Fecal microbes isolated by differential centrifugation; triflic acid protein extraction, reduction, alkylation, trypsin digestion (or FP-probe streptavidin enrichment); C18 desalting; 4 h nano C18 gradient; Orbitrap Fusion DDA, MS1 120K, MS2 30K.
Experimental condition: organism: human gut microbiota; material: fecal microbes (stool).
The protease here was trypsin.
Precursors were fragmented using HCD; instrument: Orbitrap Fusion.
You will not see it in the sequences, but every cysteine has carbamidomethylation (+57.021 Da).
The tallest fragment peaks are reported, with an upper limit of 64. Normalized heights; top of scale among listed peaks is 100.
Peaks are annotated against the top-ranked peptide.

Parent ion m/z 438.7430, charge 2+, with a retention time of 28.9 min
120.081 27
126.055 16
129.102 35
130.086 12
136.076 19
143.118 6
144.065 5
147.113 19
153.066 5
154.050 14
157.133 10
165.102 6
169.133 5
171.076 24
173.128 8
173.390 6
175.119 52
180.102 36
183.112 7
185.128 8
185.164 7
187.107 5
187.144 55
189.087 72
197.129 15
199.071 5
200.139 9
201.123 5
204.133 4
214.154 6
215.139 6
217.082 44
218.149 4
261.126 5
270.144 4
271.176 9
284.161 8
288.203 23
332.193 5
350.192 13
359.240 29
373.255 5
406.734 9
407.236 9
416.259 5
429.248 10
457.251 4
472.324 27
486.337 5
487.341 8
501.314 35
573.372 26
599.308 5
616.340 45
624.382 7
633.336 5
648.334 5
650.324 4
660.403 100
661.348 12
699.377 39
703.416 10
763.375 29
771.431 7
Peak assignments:
175.12  y1
189.09  a2
199.07  b2-H2O
217.08  b2
271.18  y2-NH3
288.20  y2
359.24  y3
472.32  y4
573.37  y5
660.40  y6
771.43  y7-H2O
Putative IDs:
#1 SESTLALR (secure)
Mass error: +0.2 ppm
Bonds covered: 6 of 7
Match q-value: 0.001
Cleavage: one end was not made by the enzyme
Order not shown by the fragments: S1-E2